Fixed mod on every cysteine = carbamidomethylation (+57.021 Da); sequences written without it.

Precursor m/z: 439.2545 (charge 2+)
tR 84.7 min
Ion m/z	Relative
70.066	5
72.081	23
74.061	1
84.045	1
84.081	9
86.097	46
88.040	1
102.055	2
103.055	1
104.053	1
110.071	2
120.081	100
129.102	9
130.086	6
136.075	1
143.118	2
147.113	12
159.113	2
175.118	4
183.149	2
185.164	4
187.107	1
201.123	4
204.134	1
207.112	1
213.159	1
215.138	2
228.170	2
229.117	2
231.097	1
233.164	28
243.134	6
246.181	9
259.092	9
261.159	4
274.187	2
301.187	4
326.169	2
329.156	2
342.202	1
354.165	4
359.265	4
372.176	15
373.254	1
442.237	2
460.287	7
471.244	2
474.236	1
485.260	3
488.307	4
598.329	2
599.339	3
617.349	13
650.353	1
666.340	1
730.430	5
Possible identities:
1) FLEELVK (confidence 99%)
Modifications: none
Chemical formula: C42H68N8O12
Monoisotopic mass: 876.4957 Da
Precursor error: -1.4 ppm
Ion assignments:
- 72.081: V immonium
- 84.045: E-H2O immonium
- 84.081: K-NH3 immonium
- 86.097: L/I immonium
- 102.055: E immonium
- 120.081: F immonium
- 129.102: y1-H2O
- 130.086: y1-NH3
- 147.113: y1
- 185.164: int. LV-CO
- 213.159: int. LV
- 215.138: int. LE-CO
- 228.170: y2-H2O
- 231.097: int. EE-CO
- 233.164: a2
- 243.134: int. LE
- 246.181: y2
- 259.092: int. EE
- 261.159: b2
- 342.202: int. ELV
- 354.165: int. LEE-H2O
- 359.265: y3
- 372.176: int. LEE
- 471.244: int. EELV
- 485.260: int. LEEL
- 488.307: y4
- 599.339: y5-H2O
- 617.349: y5
- 730.430: y6

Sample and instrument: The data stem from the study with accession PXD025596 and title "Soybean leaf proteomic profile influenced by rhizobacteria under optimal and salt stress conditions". This one is from Glycine max. Sample details: material: leaf; setting: growth chamber, vermiculite; time: 28 days after planting. The enzyme used for digestion was trypsin. Instrument used: Q Exactive HF.